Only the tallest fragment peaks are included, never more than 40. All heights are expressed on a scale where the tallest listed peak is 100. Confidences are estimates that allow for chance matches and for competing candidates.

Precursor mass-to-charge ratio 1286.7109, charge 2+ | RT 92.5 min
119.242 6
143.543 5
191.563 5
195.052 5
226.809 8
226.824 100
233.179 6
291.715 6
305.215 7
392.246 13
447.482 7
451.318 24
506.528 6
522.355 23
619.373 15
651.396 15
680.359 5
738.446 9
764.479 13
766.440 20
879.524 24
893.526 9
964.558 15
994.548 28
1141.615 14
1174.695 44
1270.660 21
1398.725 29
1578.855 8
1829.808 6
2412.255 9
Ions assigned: 451.318 (y1), 522.355 (y2), 651.396 (y3), 764.479 (y4), 893.526 (y5), 964.558 (y6), 1174.695 (y8), 1578.855 (y11), 392.246 (b1), 619.373 (b3), 766.440 (b4), 879.524 (b5), 994.548 (b6), 1141.615 (b7), 1270.660 (b8), 1398.725 (b9), 738.446 (a4), 305.215 (cleaved tag)
Ranking:
1) [TMTpro]-SLNFLDFEQPIAELEAK[TMTpro], probability 99%
Formula: C106[13C]14H188N22[15N]4O35
Theoretical neutral mass: 2571.4082 Da

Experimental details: Proteolysis was carried out with trypsin. Run on Orbitrap Fusion Lumos.